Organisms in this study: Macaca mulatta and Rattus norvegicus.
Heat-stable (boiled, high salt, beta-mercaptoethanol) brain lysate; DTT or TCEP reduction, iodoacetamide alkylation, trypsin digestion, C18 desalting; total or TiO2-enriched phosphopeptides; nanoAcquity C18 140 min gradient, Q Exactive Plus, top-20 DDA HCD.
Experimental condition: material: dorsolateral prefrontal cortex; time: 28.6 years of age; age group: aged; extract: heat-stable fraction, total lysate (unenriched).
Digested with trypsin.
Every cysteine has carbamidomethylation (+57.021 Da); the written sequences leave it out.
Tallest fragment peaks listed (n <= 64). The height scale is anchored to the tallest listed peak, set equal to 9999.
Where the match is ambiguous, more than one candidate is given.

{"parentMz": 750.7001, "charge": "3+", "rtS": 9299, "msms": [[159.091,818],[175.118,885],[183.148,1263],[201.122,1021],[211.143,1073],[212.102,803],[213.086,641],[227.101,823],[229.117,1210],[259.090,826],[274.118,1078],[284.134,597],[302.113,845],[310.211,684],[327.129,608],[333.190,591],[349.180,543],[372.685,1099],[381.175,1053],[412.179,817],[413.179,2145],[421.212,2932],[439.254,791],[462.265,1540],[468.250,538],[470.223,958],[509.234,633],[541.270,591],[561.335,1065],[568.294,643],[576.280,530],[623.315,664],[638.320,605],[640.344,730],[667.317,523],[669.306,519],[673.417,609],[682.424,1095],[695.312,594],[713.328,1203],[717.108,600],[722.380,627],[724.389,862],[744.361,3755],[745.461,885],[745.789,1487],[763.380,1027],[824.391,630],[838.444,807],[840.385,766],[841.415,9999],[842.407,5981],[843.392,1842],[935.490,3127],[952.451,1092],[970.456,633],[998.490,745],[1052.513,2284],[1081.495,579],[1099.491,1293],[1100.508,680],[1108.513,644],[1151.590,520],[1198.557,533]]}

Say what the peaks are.
* 333.190 = y2+ +WK
* 576.280 = y4+ +DQ
* 744.361 = y6+ +PA
* 372.685 = y6++
* 841.415 = y7+ +P
* 421.212 = y7++
* 970.456 = y8+ +E
* 1099.491 = y9+ +E
* 1198.557 = y10+ +V
* 302.113 = b2+ +DW
* 713.328 = b5+ +KPW
* 470.223 = b7++ +EP
* 1052.513 = b8+ +L
* 1151.590 = b9+ +V
* 824.391 = y7-NH3+
* 952.451 = y8-H2O+
* 1081.495 = y9-H2O+
* 413.179 = b3-NH3+
* 274.118 = a2+
* 183.148 = int PL-CO
* 201.122 = int VE-CO
* 211.143 = int PL
* 227.101 = int EP
* 229.117 = int VE
* 259.090 = int EE
* 310.211 = int PLV
* 381.175 = int PPAD
* 412.179 = int PADQ
* 439.254 = int EPLV
* 509.234 = int PPADQ
* 541.270 = int KPWE
* 568.294 = int PLVEE
* 623.315 = int PWEPL
* 695.312 = int PPADQW
* 722.380 = int PWEPLV
* 159.091 = imm. W

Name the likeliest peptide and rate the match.
DWKPWEPLVEEPPADQWK
Probability correct: 99%
Runners-up: none found
Probable co-eluting peptide: HGGYKPSDEHKTDLNPDNLQGGDDLDPNYVLSSR/5 at m/z 751.56, with y1+ 175.118, y3+ 349.180, y4+ 462.265, y5+ 561.335, y8+ 935.490